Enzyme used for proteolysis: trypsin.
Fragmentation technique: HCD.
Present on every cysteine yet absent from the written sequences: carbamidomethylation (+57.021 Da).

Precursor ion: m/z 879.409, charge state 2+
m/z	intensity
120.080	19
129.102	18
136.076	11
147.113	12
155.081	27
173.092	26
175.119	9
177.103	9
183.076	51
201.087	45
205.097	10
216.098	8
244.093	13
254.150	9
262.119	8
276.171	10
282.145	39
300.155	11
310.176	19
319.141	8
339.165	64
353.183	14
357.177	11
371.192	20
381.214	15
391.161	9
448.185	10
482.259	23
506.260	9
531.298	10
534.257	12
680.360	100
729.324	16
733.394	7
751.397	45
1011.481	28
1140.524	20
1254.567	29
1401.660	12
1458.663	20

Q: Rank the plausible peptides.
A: (ac)-SAVGFNEMEAPTTAYK
Certainty: 99%
Lower-ranked matches: none

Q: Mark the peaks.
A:
m/z 147.11: y1
m/z 310.18: y2
m/z 381.21: y3
m/z 482.26: y4
m/z 680.36: y6
m/z 751.40: y7
m/z 1011.48: y9
m/z 1140.52: y10
m/z 1254.57: y11
m/z 1458.66: y13
m/z 201.09: b2
m/z 300.16: b3
m/z 357.18: b4
m/z 129.10: y1-H2O
m/z 733.39: y7-H2O
m/z 183.08: b2-H2O
m/z 282.15: b3-H2O
m/z 339.17: b4-H2O
m/z 729.32: b7-H2O
m/z 173.09: a2
m/z 177.10: int GF-CO
m/z 205.10: int GF
m/z 216.10: int NE-CO
m/z 244.09: int NE
m/z 262.12: int FN
m/z 319.14: int GFN
m/z 371.19: int APTT
m/z 391.16: int FNE
m/z 448.19: int GFNE
m/z 534.26: int PTTAY
m/z 120.08: immonium F
m/z 136.08: immonium Y

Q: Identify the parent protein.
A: Hematopoietic lineage cell-specific protein (HCLS1, P14317), residues 208 to 223.

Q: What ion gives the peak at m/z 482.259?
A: Peak at m/z 482.259, assigned y4: the last 4 residues (TAYK), charge 1+.